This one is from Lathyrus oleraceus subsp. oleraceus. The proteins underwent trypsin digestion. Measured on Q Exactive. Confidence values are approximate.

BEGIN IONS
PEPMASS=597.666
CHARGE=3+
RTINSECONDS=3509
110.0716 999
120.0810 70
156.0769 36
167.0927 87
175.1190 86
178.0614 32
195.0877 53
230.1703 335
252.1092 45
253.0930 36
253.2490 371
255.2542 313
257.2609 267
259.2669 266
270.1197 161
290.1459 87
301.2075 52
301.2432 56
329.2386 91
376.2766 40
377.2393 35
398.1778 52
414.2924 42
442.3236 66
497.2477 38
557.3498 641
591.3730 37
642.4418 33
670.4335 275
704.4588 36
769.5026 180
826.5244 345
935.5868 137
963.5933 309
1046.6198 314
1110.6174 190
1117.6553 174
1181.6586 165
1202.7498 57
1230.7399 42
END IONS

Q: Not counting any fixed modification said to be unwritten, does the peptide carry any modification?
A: Yes, it has a TMT 6/10/11-plex tag on the N-terminus and oxidation on M8.

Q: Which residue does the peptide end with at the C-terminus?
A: Asparagine (N).

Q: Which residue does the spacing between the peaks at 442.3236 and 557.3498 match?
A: The interval measures 115.0262 and matches aspartate (D), residue mass 115.0269.

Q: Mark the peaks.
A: 110.0716 [H immonium]; 167.0927 [int(GH-CO)]; 195.0877 [int(GH)]; 230.1703 [whole tag]; 252.1092 [y2-H2O]; 253.0930 [y2-NH3]; 270.1197 [y2]; 301.2432 [a1]; 329.2386 [b1]; 398.1778 [y4]; 442.3236 [b2]; 497.2477 [y5]; 557.3498 [b3]; 642.4418 [a4]; 670.4335 [b4]; 769.5026 [b5]; 826.5244 [b6]; 1046.6198 [b8-CH4SO]; 1110.6174 [b8]; 1117.6553 [b9-CH4SO]; 1181.6586 [b9]; 1230.7399 [b10-CH4SO]

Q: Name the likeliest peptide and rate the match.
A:
- (tmt)-VLDLVGHM(ox)ALVGAHN: 99%

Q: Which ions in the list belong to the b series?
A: b1, b2, b3, b4, b5, b6, b8 and b9.